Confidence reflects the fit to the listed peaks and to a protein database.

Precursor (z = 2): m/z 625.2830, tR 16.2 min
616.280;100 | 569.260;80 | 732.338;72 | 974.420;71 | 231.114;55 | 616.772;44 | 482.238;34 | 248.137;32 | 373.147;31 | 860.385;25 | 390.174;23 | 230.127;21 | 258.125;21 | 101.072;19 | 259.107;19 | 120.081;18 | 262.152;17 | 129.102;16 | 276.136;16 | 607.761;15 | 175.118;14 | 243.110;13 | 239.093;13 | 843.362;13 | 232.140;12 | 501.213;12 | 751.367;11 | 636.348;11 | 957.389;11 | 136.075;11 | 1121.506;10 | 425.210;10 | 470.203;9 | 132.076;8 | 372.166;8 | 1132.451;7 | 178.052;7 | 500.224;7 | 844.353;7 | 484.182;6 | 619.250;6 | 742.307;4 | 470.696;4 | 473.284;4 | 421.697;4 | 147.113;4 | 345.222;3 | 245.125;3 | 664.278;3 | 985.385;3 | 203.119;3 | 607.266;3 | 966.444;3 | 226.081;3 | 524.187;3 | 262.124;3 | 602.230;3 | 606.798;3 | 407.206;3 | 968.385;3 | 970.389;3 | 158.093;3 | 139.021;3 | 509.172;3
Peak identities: 175.12 -> y1, 262.15 -> y2, 425.21 -> y3, 482.24 -> y4, 569.26 -> y5, 732.34 -> y6, 860.39 -> y7, 974.42 -> y8, 1121.51 -> y9, 276.14 -> b2, 390.17 -> b3, 158.09 -> y1-NH3, 245.13 -> y2-NH3, 407.21 -> y3-H2O, 843.36 -> y7-NH3, 421.70 -> y7-H2O²⁺, 957.39 -> y8-NH3, 258.13 -> b2-H2O, 259.11 -> b2-NH3, 372.17 -> b3-H2O, 373.15 -> b3-NH3, 500.22 -> b4-H2O, 501.21 -> b4-NH3, 664.28 -> b5-NH3, 970.39 -> b8-H2O, 101.07 -> a1, 248.14 -> a2, 616.28 -> precursor-H2O²⁺, 616.77 -> precursor-NH3²⁺, 243.11 -> internal NQ, 120.08 -> Imm-F, 136.08 -> Imm-Y
Sequences that fit:
- QFNQYSGYSR - 0.99
Mods: none
Explained intensity: 74%
Bonds covered: 9 of 9
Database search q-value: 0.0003
Protein: Protein CotJB (cotJB, Q45537)
Precursor neutral mass: 1248.551 Da
Order not shown by the fragments: none

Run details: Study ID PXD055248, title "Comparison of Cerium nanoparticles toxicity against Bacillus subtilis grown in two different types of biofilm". Sampled organism(s): Bacillus subtilis. Sample conditions: strain: NCIB3610. The digest was prepared with trypsin. The spectra were recorded on Q Exactive.